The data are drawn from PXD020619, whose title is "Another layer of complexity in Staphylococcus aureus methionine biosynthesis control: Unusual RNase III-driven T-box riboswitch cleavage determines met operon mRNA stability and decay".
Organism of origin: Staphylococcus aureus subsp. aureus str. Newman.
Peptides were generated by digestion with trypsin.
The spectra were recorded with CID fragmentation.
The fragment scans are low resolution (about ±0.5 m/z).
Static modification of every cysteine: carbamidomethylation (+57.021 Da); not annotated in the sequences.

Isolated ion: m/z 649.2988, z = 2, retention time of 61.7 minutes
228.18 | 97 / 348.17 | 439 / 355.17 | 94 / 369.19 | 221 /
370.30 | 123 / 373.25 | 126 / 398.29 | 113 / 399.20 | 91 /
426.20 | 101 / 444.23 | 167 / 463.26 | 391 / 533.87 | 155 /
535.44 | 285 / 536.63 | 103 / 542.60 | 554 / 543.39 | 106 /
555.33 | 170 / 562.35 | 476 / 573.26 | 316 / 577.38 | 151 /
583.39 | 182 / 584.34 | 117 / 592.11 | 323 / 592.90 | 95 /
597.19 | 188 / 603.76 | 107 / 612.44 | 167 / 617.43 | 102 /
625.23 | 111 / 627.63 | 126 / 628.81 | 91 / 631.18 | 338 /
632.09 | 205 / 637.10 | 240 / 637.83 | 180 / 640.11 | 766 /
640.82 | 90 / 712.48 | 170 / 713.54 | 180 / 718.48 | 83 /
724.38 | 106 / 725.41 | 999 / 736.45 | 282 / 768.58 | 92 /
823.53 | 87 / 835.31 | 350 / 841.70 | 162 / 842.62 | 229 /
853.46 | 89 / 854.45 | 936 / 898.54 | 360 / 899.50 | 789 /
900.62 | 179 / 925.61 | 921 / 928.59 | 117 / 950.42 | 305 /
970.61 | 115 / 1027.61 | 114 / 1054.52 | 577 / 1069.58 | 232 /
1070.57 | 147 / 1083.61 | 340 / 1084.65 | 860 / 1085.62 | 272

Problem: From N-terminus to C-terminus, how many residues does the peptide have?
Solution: 11 residues.

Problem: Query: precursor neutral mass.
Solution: That works out to 1296.583 Da: (m/z − 1.00728) × 2.

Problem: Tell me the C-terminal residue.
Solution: Arginine [R].

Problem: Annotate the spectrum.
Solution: 348.17 [y2], 463.26 [y3], 562.35 [y4], 725.41 [y5], 854.45 [y6], 925.61 [y7], 1054.52 [y8], 577.38 [y9 2+], 373.25 [b4], 444.23 [b5], 573.26 [b6], 736.45 [b7], 835.31 [b8], 950.42 [b9], 355.17 [b4-H2O], 426.20 [b5-H2O], 555.33 [b6-H2O], 640.11 [precursor-H2O 2+]

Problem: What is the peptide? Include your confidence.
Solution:
1. SGVEAEYVDYR(+10.01): 99%

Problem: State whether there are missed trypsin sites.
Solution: Zero missed sites.

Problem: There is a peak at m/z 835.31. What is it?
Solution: The peak at m/z 835.31 is the ion b8, which here means the first 8 residues (SGVEAEYV), charge 1+.